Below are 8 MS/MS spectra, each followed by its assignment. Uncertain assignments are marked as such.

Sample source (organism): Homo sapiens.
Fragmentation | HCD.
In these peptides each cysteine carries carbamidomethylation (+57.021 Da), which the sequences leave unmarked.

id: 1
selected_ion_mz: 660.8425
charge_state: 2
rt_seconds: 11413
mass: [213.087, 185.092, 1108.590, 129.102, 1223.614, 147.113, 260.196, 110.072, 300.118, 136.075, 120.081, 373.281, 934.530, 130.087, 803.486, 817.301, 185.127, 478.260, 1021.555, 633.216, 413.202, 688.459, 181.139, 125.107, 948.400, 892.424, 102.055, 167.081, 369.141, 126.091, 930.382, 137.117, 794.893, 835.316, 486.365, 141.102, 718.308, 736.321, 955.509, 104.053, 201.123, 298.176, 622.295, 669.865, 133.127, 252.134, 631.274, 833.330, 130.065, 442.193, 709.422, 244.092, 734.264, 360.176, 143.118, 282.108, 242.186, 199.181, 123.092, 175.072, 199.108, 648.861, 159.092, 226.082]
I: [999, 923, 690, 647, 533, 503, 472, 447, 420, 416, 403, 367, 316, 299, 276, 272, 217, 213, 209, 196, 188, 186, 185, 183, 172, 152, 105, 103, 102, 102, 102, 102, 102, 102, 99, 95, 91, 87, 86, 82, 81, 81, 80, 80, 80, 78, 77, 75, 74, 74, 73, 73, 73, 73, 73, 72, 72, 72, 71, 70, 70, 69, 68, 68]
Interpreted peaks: 147.113: y1, 260.196: y2, 373.281: y3, 486.365: y4, 688.459: y6, 803.486: y7, 934.530: y8, 1021.555: y9, 1108.590: y10, 1223.614: y11, 213.087: b2, 300.118: b3, 633.216: b6, 734.264: b7, 835.316: b8, 948.400: b9, 129.102: y1-H2O, 130.087: y1-NH3, 242.186: y2-H2O, 282.108: b3-H2O, 369.141: b4-H2O, 817.301: b8-H2O, 930.382: b9-H2O, 185.092: a2, 175.072: SS internal, 104.053: M immonium
Assignment: PDSSMDTTLILK
Confidence: 99%

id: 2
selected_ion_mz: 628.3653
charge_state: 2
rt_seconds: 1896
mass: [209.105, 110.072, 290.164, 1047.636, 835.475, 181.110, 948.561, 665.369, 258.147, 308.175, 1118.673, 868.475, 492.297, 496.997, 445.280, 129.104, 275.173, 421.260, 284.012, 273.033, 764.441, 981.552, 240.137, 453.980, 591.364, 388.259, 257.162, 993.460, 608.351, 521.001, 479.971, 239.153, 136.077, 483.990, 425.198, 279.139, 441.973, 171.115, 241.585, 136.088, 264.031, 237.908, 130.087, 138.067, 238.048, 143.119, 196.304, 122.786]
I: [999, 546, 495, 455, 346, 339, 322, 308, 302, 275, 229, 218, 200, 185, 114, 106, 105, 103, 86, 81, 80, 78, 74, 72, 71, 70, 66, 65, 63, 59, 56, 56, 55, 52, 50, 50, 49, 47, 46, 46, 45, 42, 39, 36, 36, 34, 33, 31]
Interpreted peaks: 275.173: y2, 388.259: y3, 445.280: y4, 608.351: y5, 665.369: y6, 764.441: y7, 835.475: y8, 948.561: y9, 1047.636: y10, 1118.673: y11, 209.105: b2, 308.175: b3, 421.260: b4, 492.297: b5, 591.364: b6, 868.475: b9, 981.552: b10, 129.104: y1-H2O, 130.087: y1-NH3, 257.162: y2-H2O, 258.147: y2-NH3, 290.164: b3-H2O, 181.110: a2, 143.119: AV-CO internal, 171.115: AV internal, 110.072: H immonium, 136.077: Y immonium
Assignment: HAVLAVGYGIQK
Confidence: 99%

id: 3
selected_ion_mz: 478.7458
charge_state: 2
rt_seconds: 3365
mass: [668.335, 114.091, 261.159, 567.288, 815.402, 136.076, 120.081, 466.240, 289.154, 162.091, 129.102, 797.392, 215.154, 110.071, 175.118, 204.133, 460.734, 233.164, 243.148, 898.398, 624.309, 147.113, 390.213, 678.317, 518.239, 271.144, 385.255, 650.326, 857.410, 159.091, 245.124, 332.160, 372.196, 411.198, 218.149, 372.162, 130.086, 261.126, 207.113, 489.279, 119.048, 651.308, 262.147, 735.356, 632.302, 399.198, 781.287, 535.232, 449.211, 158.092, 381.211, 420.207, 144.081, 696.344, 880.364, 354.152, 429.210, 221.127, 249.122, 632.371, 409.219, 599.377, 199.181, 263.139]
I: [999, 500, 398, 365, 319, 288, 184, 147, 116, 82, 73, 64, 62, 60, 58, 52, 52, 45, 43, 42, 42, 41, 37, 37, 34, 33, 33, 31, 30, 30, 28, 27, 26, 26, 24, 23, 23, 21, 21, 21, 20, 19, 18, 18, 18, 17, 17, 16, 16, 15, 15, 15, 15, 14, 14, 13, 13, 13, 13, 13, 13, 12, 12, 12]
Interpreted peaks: 175.118: y1, 409.219: y3, 466.240: y4, 567.288: y5, 668.335: y6, 815.402: y7, 289.154: b2, 158.092: y1-NH3, 245.124: y2-NH3, 449.211: y4-NH3, 650.326: y6-H2O, 651.308: y6-NH3, 797.392: y7-H2O, 399.198: y7-H2O++, 271.144: b2-H2O, 114.091: a1, 261.159: a2, 221.127: FT-CO internal, 249.122: FT internal, 120.081: F immonium
Assignment: [+42.0106]-VFTTGFSR
Confidence: 99%

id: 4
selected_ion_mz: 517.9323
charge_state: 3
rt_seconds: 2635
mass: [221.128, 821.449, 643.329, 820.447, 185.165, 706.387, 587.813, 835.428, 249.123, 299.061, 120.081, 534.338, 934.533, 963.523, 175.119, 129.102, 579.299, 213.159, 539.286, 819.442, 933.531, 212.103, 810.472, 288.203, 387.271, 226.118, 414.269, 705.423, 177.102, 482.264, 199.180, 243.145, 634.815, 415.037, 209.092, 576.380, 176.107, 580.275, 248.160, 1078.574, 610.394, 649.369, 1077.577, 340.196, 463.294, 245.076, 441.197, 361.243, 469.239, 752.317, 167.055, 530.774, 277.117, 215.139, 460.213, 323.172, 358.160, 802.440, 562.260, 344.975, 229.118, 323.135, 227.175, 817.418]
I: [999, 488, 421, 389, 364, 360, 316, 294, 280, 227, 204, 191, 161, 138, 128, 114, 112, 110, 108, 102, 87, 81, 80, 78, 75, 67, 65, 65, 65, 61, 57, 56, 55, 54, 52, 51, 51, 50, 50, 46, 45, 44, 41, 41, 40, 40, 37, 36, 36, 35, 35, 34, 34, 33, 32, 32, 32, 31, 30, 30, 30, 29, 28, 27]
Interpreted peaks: 175.119: y1, 288.203: y2, 387.271: y3, 534.338: y4, 649.369: y5, 706.387: y6, 835.428: y7, 963.523: y8, 482.264: y8++, 1077.577: y9, 539.286: y9++, 587.813: y10++, 249.123: b2, 817.418: y7-H2O, 530.774: y9-NH3++, 579.299: y10-NH3++, 643.329: y11-H2O++, 221.128: a2, 185.165: VL-CO internal, 212.103: PN internal, 213.159: VL internal, 243.145: NK internal, 277.117: FE internal, 340.196: PNK internal, 469.239: EPNK internal, 120.081: F immonium, 1078.574: y9 isotope
Assignment: TFEPNKEGDFVLR
Confidence: 99%

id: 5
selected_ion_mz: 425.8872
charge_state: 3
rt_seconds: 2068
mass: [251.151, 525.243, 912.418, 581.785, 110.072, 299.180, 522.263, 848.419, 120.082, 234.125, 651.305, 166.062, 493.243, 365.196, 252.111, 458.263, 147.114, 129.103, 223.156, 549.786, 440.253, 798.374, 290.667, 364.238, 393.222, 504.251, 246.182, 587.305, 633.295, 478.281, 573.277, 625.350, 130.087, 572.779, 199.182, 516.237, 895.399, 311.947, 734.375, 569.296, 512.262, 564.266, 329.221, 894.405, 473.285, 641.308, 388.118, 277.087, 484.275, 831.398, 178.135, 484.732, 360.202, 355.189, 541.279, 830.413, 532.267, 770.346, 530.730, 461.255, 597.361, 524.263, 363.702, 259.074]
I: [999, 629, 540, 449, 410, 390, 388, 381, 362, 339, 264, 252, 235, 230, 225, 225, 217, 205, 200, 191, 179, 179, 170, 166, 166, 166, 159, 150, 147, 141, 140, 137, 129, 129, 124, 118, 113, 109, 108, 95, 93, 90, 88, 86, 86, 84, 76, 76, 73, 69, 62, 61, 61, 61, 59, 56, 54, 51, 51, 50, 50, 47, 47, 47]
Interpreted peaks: 147.114: y1, 246.182: y2, 393.222: y3, 522.263: y4, 651.305: y5, 798.374: y6, 912.418: y7, 525.243: y8++, 581.785: y9++, 364.238: b3, 478.281: b4, 625.350: b5, 129.103: y1-H2O, 130.087: y1-NH3, 329.221: y3-CH4SO, 458.263: y4-CH4SO, 504.251: y4-H2O, 587.305: y5-CH4SO, 633.295: y5-H2O, 734.375: y6-CH4SO, 848.419: y7-CH4SO, 894.405: y7-H2O, 895.399: y7-NH3, 493.243: y8-CH4SO++, 516.237: y8-H2O++, 549.786: y9-CH4SO++, 572.779: y9-H2O++, 573.277: y9-NH3++, 461.255: b4-NH3, 199.182: a2, 223.156: LH-CO internal, 251.151: LH internal, 252.111: HN internal, 259.074: EM[+15.9949]-H2O internal, 277.087: EM[+15.9949] internal, 365.196: LHN internal, 512.262: LHNF internal, 110.072: H immonium, 120.082: F immonium
Assignment: ILHNFEEM[+15.9949]VK
Confidence: 99%

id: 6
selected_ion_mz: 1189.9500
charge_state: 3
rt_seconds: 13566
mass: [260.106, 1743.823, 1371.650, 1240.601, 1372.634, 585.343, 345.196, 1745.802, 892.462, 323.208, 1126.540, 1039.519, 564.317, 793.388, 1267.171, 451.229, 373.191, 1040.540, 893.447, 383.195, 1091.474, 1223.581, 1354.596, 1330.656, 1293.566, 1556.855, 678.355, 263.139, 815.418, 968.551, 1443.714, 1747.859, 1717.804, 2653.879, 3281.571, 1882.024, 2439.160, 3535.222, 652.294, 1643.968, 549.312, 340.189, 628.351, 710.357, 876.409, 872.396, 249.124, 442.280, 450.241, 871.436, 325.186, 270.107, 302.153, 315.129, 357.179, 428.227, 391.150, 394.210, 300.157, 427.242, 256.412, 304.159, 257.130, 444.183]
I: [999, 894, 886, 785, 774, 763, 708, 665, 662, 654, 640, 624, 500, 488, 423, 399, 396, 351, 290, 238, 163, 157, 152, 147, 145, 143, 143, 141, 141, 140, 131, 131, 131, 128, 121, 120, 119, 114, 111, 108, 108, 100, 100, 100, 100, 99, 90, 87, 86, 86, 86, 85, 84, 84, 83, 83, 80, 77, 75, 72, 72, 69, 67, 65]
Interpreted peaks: 304.159: y2, 451.229: y3, 564.317: y4, 793.388: y6, 892.462: y7, 1039.519: y8, 1126.540: y9, 1240.601: y10, 1371.650: y11, 1743.823: y15, 872.396: y15++, 1223.581: y10-NH3, 1354.596: y11-NH3, 260.106: AMG internal, 302.153: MGI internal, 373.191: AMGI internal
Assignment: [+43.0058]-YKVLKQVHPDTGISSKAMGIMNSFVNDIFER
Confidence: 90%

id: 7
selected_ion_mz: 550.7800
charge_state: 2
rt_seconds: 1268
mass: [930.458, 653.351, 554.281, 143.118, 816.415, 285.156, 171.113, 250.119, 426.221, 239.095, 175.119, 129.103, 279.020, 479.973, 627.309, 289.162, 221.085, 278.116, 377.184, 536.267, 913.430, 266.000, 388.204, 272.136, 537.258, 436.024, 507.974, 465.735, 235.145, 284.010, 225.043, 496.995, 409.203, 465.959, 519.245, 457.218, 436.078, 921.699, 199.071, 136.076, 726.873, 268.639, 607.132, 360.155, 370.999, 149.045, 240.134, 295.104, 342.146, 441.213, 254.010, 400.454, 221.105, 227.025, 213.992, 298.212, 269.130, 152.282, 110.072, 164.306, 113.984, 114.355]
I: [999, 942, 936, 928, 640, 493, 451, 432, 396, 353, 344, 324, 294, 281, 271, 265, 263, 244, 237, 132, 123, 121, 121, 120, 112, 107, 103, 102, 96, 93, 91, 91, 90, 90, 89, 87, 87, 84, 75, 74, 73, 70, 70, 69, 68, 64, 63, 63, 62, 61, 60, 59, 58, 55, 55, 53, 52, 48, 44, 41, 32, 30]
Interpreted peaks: 175.119: y1, 289.162: y2, 426.221: y3, 554.281: y4, 653.351: y5, 816.415: y6, 930.458: y7, 465.735: y7++, 171.113: b2, 285.156: b3, 272.136: y2-NH3, 536.267: y4-H2O, 537.258: y4-NH3, 269.130: y4-NH3++, 913.430: y7-NH3, 457.218: y7-NH3++, 143.118: a2, 250.119: NY-CO internal, 278.116: NY internal, 377.184: VNY internal, 110.072: H immonium, 136.076: Y immonium
Assignment: AVNYVQHNR
Confidence: 90%

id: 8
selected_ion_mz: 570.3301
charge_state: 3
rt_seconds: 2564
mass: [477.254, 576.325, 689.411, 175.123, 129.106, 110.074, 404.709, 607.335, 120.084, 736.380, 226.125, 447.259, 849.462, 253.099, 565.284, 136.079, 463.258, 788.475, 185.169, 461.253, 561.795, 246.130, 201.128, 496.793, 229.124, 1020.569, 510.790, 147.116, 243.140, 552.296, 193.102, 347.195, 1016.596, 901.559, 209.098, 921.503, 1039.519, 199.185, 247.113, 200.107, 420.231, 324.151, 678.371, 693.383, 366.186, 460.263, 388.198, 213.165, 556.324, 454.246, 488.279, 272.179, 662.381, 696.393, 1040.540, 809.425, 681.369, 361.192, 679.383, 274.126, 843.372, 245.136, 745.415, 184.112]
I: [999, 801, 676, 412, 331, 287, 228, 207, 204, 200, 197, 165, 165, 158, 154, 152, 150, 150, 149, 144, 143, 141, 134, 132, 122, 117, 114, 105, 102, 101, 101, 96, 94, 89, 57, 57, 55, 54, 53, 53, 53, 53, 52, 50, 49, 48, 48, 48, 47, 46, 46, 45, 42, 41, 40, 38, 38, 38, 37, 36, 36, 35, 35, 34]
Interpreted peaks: 693.383: b6, 347.195: b6++, 404.709: b7++, 921.503: b8, 461.253: b8++, 1020.569: b9, 510.790: b9++, 788.475: y15-H2O++
Assignment: DKAKIHDIVLVGGSTR
Confidence: 60%